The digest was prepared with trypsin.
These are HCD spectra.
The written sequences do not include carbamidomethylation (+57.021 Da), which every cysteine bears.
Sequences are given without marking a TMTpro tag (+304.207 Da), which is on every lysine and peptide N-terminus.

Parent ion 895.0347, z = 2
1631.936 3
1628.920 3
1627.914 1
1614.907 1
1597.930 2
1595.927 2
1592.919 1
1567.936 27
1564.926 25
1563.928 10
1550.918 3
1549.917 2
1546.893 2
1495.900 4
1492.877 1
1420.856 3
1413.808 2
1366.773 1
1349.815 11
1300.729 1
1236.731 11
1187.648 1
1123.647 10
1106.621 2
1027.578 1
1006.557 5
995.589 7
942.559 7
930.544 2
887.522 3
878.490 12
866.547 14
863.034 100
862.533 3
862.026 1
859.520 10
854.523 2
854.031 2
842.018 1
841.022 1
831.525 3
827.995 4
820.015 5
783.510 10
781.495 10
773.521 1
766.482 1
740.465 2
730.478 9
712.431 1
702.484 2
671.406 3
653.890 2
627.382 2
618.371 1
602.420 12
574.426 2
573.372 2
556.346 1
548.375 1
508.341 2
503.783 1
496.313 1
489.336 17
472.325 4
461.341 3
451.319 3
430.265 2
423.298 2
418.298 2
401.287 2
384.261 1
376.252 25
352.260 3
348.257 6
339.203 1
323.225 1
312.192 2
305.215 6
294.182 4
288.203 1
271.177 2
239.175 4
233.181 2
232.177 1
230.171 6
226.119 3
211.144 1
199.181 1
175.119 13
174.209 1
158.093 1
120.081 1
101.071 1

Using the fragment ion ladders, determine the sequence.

The precursor sits at m/z 895.0347 with charge 2+, so the neutral mass is 1788.055 Da.

The y series is read from the C-terminus and starts from water plus a proton (19.018):
y1 175.119: +156.101 = R
y2 288.203: +113.084 = L/I
y3 401.287: +113.084 = L/I
y4 472.325: +71.038 = A
y5 573.372: +101.047 = T
y7 783.510: +210.138 = a mass that would fit L/I + P
y8 930.544: +147.034 = M(+15.99)
y10 1187.648: +257.104 = a mass that would fit A + W, or E + Q
y11 1300.729: +113.081 = L/I
y12 1413.808: +113.079 = L/I
Delta mass, final y ion to intact peptide (MH+): 375.25 = A with the terminal +304.21

b ions: N-terminus first, starting mass one proton (1.007):
b1 376.252: +375.245 = A with the terminal +304.21
b2 489.336: +113.084 = L/I
b3 602.420: +113.084 = L/I
b4 730.478: +128.058 = Q
b5 859.520: +129.042 = E
b6 1006.557: +147.037 = M(+15.99)

These steps get as far as ALLQEM(+15.99)(210.138 Da)TALLR, leaving the gaps open. Any L could be I.

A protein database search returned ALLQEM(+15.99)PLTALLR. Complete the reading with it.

PL weighs 210.137, for the gap of 210.138.
Total: 1788.050 Da calculated, 1788.055 Da from the precursor.

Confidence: 99%
Labelled peaks: immonium Q 101.071; y1-NH3 158.093; y1 175.119; y2-NH3 271.177; y2 288.203; int. PLT-H2O 294.182; cleaved tag 305.215; int. PLT 312.192; a1 348.257; b1 376.252; y3-NH3 384.261; y3 401.287; a2 461.341; y4 472.325; b2 489.336; int. PLTAL 496.313; y5-NH3 556.346; y5 573.372; a3 574.426; b3 602.420; a4 702.484; b4 730.478; y7-NH3 766.482; y7 783.510; a5 831.525; b5 859.520; parent-CH4SO++ 863.034; y8-CH4SO 866.547; y8 930.544; b6-CH4SO 942.559; y9-CH4SO 995.589; b6 1006.557; y10-CH4SO 1123.647; y10 1187.648; y11-CH4SO 1236.731; y11 1300.729; y12-CH4SO 1349.815; y12 1413.808; b12-NH3 1597.930